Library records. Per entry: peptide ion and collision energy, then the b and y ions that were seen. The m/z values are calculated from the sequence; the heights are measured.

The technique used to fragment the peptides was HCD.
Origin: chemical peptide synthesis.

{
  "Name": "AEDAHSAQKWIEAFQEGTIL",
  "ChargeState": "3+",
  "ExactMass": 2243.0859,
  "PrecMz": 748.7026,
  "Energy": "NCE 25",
  "x": [132.102, 201.087, 245.186, 346.234, 387.151, 403.255, 469.720, 524.210, 532.298, 562.760, 611.242, 619.302, 660.356, 682.279, 683.823, 719.341, 792.876, 810.338, 856.905, 921.426, 938.433, 949.937, 1000.461, 1057.003, 1124.512, 1237.596, 1366.639],
  "rel": [242, 11, 509, 10, 11, 15, 29, 48, 33, 50, 26, 142, 29, 42, 134, 189, 280, 130, 438, 330, 38, 303, 1000, 112, 13, 49, 25],
  "ann": ["y1", "b2", "y2", "y3", "b4", "y4", "b9²⁺", "b5", "y5", "b10²⁺", "b6", "b11²⁺", "y6", "b7", "b12²⁺", "b13²⁺", "b14²⁺", "b8", "b15²⁺", "b16²⁺", "b9", "b17²⁺", "b18²⁺", "b19²⁺", "b10", "b11", "b12"]
}

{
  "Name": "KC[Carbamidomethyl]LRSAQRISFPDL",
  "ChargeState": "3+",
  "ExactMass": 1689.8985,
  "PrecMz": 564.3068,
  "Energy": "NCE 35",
  "x": [132.102, 247.129, 289.133, 344.182, 422.727, 500.777, 557.319, 558.318, 600.835, 645.350, 645.352, 674.369, 701.894, 780.409, 781.909],
  "rel": [384, 30, 10, 177, 10, 64, 15, 27, 158, 72, 72, 579, 68, 1000, 357],
  "ann": ["y1", "y2", "b2", "y3", "b7²⁺", "b8²⁺", "b9²⁺", "b4", "b10²⁺", "b5", "y11²⁺", "b11²⁺", "y12²⁺", "b13²⁺", "y13²⁺"]
}

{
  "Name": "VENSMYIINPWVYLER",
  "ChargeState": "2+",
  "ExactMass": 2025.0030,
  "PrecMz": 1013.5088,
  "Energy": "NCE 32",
  "x": [175.119, 229.118, 304.162, 343.161, 430.193, 580.309, 724.297, 837.381, 865.457, 962.509, 1076.552, 1189.636, 1302.720, 1465.784, 1596.824],
  "rel": [208, 215, 81, 144, 123, 264, 60, 93, 86, 877, 917, 1000, 723, 732, 220],
  "ann": ["y1", "b2", "y2", "b3", "b4", "y4", "b6", "b7", "y6", "y7", "y8", "y9", "y10", "y11", "y12"]
}

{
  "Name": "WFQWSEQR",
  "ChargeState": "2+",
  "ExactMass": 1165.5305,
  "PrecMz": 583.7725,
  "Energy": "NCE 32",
  "x": [175.119, 303.178, 334.155, 417.199, 432.220, 462.214, 519.252, 648.293, 705.331, 833.390, 980.458],
  "rel": [142, 310, 201, 30, 111, 106, 495, 9, 777, 1000, 468],
  "ann": ["y1", "y2", "b2", "y6²⁺", "y3", "b3", "y4", "b4", "y5", "y6", "y7"]
}

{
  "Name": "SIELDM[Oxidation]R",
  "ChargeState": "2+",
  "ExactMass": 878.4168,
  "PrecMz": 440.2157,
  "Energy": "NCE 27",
  "x": [175.119, 201.123, 275.636, 322.154, 330.166, 340.158, 396.700, 437.181, 443.250, 550.265, 679.308, 792.392],
  "rel": [28, 373, 5, 217, 82, 18, 20, 136, 4, 257, 1000, 4],
  "ann": ["y1", "b2", "y4²⁺", "y2", "b3", "y5²⁺", "y6²⁺", "y3", "b4", "y4", "y5", "y6"]
}

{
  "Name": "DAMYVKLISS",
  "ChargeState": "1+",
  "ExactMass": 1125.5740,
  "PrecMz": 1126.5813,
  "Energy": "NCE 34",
  "x": [187.071, 193.082, 318.112, 481.175, 547.345, 580.244, 646.413, 708.339, 821.423, 934.507, 1021.539],
  "rel": [63, 15, 1000, 809, 198, 385, 35, 60, 699, 188, 17],
  "ann": ["b2", "y2", "b3", "b4", "y5", "b5", "y6", "b6", "b7", "b8", "b9"]
}

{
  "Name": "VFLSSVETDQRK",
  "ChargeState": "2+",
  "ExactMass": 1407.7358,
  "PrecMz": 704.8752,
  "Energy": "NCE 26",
  "x": [147.113, 247.144, 303.214, 360.228, 431.272, 438.233, 447.260, 481.749, 525.265, 534.292, 546.299, 581.807, 631.822, 633.361, 647.347, 655.341, 762.403, 776.390, 875.458, 962.490, 978.478, 1049.522, 1162.606, 1262.638, 1309.675],
  "rel": [30, 902, 35, 277, 353, 21, 97, 73, 432, 44, 108, 961, 50, 58, 288, 550, 46, 563, 361, 512, 99, 1000, 637, 40, 36],
  "ann": ["y1", "b2", "y2", "b3", "y3", "y7²⁺", "b4", "y8²⁺", "y9²⁺", "b5", "y4", "y10²⁺", "b11²⁺", "b6", "y5", "y11²⁺", "b7", "y6", "y7", "y8", "b9", "y9", "y10", "b11", "y11"]
}

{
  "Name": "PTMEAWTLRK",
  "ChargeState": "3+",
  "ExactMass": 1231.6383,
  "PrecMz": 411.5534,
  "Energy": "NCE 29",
  "x": [147.113, 199.108, 259.176, 303.214, 330.148, 352.216, 387.735, 416.298, 452.256, 459.191, 517.346, 517.776, 530.228, 543.774, 568.300, 703.425, 774.462, 903.505],
  "rel": [248, 187, 110, 98, 62, 91, 112, 319, 151, 243, 1000, 396, 302, 61, 690, 312, 209, 251],
  "ann": ["y1", "b2", "y4²⁺", "y2", "b3", "y5²⁺", "y6²⁺", "y3", "y7²⁺", "b4", "y4", "y8²⁺", "b5", "b9²⁺", "y9²⁺", "y5", "y6", "y7"]
}